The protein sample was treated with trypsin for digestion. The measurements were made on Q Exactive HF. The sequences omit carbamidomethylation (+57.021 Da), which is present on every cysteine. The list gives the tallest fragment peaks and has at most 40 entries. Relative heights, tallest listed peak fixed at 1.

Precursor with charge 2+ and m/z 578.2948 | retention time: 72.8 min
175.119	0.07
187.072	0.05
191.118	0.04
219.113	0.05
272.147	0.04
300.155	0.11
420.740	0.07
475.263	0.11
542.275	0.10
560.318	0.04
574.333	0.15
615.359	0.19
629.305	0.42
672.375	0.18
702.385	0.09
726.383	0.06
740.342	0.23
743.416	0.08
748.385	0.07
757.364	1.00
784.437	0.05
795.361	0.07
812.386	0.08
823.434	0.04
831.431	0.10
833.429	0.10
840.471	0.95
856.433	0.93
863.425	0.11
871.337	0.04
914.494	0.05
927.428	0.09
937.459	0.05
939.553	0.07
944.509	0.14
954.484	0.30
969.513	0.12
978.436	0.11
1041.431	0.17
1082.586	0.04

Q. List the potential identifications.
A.
1. DALVQSGFYR, 99%

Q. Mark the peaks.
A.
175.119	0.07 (y1)
187.072	0.05 (b2)
191.118	0.04 (none)
219.113	0.05 (none)
272.147	0.04 (none)
300.155	0.11 (b3)
420.740	0.07 (none)
475.263	0.11 (none)
542.275	0.10 (y4)
560.318	0.04 (none)
574.333	0.15 (none)
615.359	0.19 (none)
629.305	0.42 (y5)
672.375	0.18 (none)
702.385	0.09 (none)
726.383	0.06 (none)
740.342	0.23 (y6-NH3)
743.416	0.08 (none)
748.385	0.07 (none)
757.364	1.00 (y6)
784.437	0.05 (none)
795.361	0.07 (none)
812.386	0.08 (none)
823.434	0.04 (none)
831.431	0.10 (none)
833.429	0.10 (none)
840.471	0.95 (none)
856.433	0.93 (y7)
863.425	0.11 (none)
871.337	0.04 (none)
914.494	0.05 (none)
927.428	0.09 (none)
937.459	0.05 (none)
939.553	0.07 (none)
944.509	0.14 (none)
954.484	0.30 (none)
969.513	0.12 (y8)
978.436	0.11 (none)
1041.431	0.17 (none)
1082.586	0.04 (none)

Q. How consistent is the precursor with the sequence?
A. The calculated value is m/z 578.2933, and the resulting error is +2.6 ppm.

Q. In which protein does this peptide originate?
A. AP2 domain transcription factor AP2X-4 (BN1205_064720, B9Q7F5, Toxoplasma gondii), residues 823 to 832.

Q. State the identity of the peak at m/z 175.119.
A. The signal at m/z 175.119 is annotated y1: the last residue (R), charge 1+.